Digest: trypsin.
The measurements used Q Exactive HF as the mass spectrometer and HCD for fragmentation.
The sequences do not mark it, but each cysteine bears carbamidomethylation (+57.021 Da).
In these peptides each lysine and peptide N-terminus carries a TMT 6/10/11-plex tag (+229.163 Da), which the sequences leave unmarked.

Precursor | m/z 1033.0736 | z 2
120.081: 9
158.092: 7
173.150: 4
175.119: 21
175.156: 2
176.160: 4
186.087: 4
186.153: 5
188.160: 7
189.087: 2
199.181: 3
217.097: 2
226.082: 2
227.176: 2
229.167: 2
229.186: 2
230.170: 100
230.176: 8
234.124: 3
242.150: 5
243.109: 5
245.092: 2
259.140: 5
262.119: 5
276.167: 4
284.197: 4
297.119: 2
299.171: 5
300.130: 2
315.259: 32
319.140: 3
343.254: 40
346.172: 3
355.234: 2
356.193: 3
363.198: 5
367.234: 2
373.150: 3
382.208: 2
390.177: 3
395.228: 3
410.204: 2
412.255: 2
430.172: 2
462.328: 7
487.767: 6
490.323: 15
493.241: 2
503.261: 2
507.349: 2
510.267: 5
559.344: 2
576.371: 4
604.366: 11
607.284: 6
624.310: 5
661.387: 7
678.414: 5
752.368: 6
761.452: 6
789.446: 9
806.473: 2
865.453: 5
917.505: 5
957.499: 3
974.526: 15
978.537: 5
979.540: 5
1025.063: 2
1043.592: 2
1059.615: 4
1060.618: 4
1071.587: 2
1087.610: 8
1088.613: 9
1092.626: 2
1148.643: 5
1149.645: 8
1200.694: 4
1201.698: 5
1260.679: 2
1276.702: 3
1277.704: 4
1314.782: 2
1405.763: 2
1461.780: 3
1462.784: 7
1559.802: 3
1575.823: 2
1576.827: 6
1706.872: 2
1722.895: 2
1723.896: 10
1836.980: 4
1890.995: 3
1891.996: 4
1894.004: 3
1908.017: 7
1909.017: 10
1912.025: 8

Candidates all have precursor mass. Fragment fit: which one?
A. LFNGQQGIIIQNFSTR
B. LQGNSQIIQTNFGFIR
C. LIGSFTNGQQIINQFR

A

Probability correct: 99%
Peak labels:
- y1, 175.119
- y2, 276.167
- y3, 363.198
- y4, 510.267
- y5, 624.310
- y6, 752.368
- y7, 865.453
- y8, 978.537
- y10, 1148.643
- y11, 1276.702
- y13, 1461.780
- y14, 1575.823
- y15, 1722.895
- b1, 343.254
- b2, 490.323
- b3, 604.366
- b4, 661.387
- b5, 789.446
- b6, 917.505
- b7, 974.526
- b8, 1087.610
- b9, 1200.694
- y1-17, 158.092
- y2-17, 259.140
- y3-17, 346.172
- y4-17, 493.241
- y5-17, 607.284
- b7-17, 957.499
- a1, 315.259
- a2, 462.328
- a3, 576.371
- a5, 761.452
- a8, 1059.615
- internal GQ, 186.087
- internal ST, 189.087
- internal II-28, 199.181
- internal II, 227.176
- internal FN-28, 234.124
- internal IQ, 242.150
- internal QN, 243.109
- internal FN, 262.119
- internal GII, 284.197
- internal QGI, 299.171
- internal NGQ, 300.130
- internal FNG, 319.140
- internal IIQ, 355.234
- internal IQN, 356.193
- internal QNF, 390.177
- internal QGII, 412.255
- internal IQNF, 503.261
- Imm-F, 120.081
- cleaved tag, 230.170
- y8 M+1, 979.540
- a8 M+1, 1060.618
- b8 M+1, 1088.613
- b9 M+1, 1201.698